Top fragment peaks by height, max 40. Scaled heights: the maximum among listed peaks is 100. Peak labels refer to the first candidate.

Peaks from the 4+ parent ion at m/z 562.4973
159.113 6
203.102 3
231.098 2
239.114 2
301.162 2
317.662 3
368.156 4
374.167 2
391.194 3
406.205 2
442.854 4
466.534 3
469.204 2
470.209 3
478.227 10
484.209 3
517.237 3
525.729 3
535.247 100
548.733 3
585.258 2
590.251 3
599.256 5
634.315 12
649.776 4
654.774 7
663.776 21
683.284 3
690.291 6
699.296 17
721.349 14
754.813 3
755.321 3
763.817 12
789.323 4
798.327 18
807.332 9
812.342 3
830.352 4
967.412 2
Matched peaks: 535.247 -> y5; 663.776 -> b11 2+; 798.327 -> b14-H2O 2+; 699.296 -> b12 2+; 721.349 -> y7; 763.817 -> b13 2+; 634.315 -> y6; 478.227 -> y4; 807.332 -> b14 2+; 654.774 -> b11-H2O 2+; 690.291 -> b12-H2O 2+; 599.256 -> b10 2+; 830.352 -> b7; 442.854 -> b11 3+; 368.156 -> b3; 484.209 -> b8 2+; 517.237 -> y5-H2O; 317.662 -> y6 2+; 755.321 -> b13-H2O 2+ isotope; 812.342 -> b7-H2O; 754.813 -> b13-H2O 2+; 391.194 -> y3; 203.102 -> a2; 466.534 -> b12 3+; 967.412 -> b8; 239.114 -> internal-HT; 231.098 -> b2; 301.162 -> internal-GSR; 374.167 -> y3-NH3; 469.204 -> b4
Suggested sequence: TEHTHSHHTEEAESVGSRSE
Certainty: 0.75
Other contenders: none found

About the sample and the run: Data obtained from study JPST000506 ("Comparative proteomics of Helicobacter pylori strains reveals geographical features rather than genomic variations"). Experimental condition: organism: Helicobacter pylori. Cleaved with trypsin.